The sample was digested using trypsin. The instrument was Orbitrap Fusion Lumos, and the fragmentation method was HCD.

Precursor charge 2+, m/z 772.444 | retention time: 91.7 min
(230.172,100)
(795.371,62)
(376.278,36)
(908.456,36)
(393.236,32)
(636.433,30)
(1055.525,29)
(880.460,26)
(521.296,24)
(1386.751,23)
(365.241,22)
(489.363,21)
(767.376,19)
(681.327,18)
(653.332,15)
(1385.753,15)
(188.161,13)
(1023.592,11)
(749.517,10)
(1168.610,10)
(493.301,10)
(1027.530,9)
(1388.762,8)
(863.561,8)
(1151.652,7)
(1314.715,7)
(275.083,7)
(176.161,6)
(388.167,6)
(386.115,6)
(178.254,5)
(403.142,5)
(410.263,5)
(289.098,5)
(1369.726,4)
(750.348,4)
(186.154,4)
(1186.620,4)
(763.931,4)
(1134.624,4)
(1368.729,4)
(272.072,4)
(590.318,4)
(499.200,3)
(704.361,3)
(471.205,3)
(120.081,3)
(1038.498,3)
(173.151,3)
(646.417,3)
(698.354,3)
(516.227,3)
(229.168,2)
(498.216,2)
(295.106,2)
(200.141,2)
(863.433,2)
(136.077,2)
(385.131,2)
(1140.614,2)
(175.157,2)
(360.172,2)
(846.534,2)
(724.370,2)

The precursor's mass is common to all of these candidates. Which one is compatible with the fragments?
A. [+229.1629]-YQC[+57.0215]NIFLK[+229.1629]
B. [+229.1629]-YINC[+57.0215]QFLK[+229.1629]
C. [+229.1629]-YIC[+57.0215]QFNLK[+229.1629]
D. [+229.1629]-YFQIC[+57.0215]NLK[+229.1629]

Which one? A, [+229.1629]-YQC[+57.0215]NIFLK[+229.1629]. Matched b and y ion counts: 14 for A, 8 for B, 6 for C and 6 for D.

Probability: 99%
Matched peaks: imm F 120.081; imm Y 136.077; intact tag 230.172; internal C[+57.0215]N 275.083; internal QC[+57.0215] 289.098; a1 365.241; y1 376.278; internal C[+57.0215]NI 388.167; b1 393.236; internal QC[+57.0215]N 403.142; y2 489.363; a2 493.301; internal QC[+57.0215]NI 516.227; b2 521.296; y3 636.433; a3 653.332; b3 681.327; y4 749.517; prec-17^2 763.931; a4 767.376; b4 795.371; y5-17 846.534; y5 863.561; a5 880.460; b5 908.456; y6 1023.592; a6 1027.530; b6-17 1038.498; b6 1055.525; y7-17 1134.624; a7 1140.614; y7 1151.652; b7 1168.610